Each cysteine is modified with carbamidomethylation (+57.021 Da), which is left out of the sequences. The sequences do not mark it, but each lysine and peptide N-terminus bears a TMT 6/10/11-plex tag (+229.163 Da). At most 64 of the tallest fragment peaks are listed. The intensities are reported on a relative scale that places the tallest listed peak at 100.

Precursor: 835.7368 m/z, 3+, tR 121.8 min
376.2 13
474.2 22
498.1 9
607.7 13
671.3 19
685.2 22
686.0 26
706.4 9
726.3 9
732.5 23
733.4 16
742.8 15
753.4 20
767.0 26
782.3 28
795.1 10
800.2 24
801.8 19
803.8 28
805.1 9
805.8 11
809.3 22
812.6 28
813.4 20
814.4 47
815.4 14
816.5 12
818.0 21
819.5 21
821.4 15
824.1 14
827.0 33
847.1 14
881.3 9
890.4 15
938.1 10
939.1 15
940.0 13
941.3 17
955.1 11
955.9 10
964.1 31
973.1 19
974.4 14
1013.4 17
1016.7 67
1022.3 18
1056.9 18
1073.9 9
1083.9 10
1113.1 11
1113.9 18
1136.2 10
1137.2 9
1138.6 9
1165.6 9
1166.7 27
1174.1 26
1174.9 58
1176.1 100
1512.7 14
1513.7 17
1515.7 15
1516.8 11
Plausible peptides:
- EDKYSCQYCSFVSAFR (confidence 99%)
Error: +0.6 ppm
Intensity explained: 26%
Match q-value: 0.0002
Protein match: Zinc finger protein 462 (ZNF462, Q96JM2)
Protein positions: 2022-2037
Neutral mass: 2504.189 Da
Peak annotations:
- y3-NH3, 376.2
- b2, 474.2
- b7²⁺, 685.2
- y6, 726.3
- b8²⁺, 767.0
- b3-NH3, 814.4
- b3-NH3 13C, 815.4
- b9²⁺, 847.1
- b10²⁺, 890.4
- b11-H2O²⁺, 955.1
- b11²⁺, 964.1
- b12²⁺, 1013.4
- y14²⁺, 1016.7
- b13²⁺, 1056.9
- y15²⁺, 1073.9

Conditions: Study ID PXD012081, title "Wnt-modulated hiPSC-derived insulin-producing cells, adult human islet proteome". The sample under study is from Homo sapiens. Experimental condition: run type: fraction series; material: hiPSC-derived pancreatic endocrine cells and adult pancreatic islets (mixed in TMT pool); extract: basic pH reversed-phase peptide fraction. The protein sample was treated with trypsin for digestion. Spectra from Orbitrap Fusion, fragmentation method CID. Fragment masses are of low resolution, good to about 0.5 m/z.